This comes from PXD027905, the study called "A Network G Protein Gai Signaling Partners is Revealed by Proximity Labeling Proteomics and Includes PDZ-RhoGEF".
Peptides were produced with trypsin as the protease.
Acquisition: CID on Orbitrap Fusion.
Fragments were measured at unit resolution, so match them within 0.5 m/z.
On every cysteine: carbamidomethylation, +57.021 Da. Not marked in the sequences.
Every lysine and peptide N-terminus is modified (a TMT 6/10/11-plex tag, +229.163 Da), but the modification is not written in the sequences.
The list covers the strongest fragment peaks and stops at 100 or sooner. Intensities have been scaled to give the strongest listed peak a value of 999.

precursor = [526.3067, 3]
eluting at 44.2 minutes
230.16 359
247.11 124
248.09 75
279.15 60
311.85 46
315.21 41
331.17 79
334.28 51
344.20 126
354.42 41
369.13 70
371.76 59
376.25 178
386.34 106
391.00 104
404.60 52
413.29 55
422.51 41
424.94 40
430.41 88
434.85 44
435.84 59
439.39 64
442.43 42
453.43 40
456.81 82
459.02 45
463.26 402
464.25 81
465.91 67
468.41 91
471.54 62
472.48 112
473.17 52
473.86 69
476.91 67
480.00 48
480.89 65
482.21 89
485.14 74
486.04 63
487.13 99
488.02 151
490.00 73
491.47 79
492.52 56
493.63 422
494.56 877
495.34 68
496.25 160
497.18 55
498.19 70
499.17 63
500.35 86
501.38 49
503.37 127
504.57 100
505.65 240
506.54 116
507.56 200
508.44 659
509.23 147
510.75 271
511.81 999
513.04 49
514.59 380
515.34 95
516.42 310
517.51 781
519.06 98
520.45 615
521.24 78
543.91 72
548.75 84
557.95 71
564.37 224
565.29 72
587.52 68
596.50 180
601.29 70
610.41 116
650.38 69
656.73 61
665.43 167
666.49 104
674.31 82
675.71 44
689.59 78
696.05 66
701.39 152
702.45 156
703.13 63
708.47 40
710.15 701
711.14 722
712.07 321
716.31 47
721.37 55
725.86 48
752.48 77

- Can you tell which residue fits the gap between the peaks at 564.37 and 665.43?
  Gap 101.06: threonine (T), residue mass 101.05.

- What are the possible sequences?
  RPPSGTSTTSK (0.99)

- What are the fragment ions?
  376.25 y1
386.34 b1
456.81 b7^2
463.26 y2
464.25 y2+i
507.56 b8^2
520.45 parent-H2O^3
564.37 y3
565.29 y3+i
596.50 y10^2
665.43 y4
752.48 y5

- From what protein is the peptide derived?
  Ankyrin repeat and SAM domain-containing protein 6 (ANKS6, Q68DC2), residues 721 to 731.

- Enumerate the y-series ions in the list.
  y1, y2, y3, y4, y5 and y10.

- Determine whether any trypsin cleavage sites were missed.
  There are none.